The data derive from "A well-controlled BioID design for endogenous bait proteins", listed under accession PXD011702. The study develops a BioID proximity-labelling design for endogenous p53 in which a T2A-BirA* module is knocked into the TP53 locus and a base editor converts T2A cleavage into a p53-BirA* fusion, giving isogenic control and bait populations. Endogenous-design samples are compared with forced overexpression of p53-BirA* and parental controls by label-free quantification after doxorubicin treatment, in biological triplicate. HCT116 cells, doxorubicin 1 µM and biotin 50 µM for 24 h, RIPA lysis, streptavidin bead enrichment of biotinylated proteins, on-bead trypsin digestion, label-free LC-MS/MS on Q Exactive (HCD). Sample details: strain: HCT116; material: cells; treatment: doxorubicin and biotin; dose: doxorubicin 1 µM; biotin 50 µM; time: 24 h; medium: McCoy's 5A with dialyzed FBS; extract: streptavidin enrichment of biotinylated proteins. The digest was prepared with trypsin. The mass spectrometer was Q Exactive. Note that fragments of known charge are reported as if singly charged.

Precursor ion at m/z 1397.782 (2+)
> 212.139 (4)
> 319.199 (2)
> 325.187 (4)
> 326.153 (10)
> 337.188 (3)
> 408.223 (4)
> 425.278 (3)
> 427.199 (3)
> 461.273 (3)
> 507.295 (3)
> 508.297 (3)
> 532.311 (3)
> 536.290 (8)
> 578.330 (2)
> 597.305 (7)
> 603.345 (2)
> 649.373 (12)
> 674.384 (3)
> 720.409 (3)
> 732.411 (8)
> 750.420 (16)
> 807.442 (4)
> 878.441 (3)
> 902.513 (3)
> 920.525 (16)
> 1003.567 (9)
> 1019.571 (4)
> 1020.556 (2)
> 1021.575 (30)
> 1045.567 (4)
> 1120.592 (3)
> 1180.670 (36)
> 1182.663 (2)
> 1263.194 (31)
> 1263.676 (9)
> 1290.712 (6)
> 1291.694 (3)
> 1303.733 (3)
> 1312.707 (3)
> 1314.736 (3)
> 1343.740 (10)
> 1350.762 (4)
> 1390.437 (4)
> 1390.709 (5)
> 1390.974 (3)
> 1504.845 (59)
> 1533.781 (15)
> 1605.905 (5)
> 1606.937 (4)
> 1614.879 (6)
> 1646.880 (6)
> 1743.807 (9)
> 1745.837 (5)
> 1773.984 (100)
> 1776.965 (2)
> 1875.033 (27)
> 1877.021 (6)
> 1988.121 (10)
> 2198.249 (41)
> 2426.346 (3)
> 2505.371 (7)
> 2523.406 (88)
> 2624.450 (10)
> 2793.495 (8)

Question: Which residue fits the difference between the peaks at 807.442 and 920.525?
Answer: The gap is 113.083, which matches leucine or isoleucine (L/I), residue mass 113.084.

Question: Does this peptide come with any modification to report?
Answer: Nope.

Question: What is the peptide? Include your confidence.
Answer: AVTPPMPLLTPATPGGLPPAAAVAAAAATAK - 0.99

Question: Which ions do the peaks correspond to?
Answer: 319.20 y3; 461.27 y5; 532.31 y6; 603.35 y7; 674.38 y8; 1180.67 y14; 1350.76 y16; 1504.85 y18; 1605.91 y19; 1773.98 y21; 1875.03 y22; 1988.12 y23; 2198.25 y25; 2426.35 y27; 2523.41 y28; 2624.45 y29; 597.31 b6; 807.44 b8; 920.53 b9; 1021.58 b10; 1290.71 b13; 1614.88 b17; 2505.37 y28-18; 1303.73 y29-18(2+); 902.51 b9-18; 1003.57 b10-18; 325.19 PGGL internal; 326.15 PPM internal; 337.19 PPAA internal; 408.22 PPAAA internal; 425.28 PLLT internal; 427.20 TPPM internal; 507.30 PPAAAV internal; 536.29 PPMPL internal; 649.37 PPMPLL internal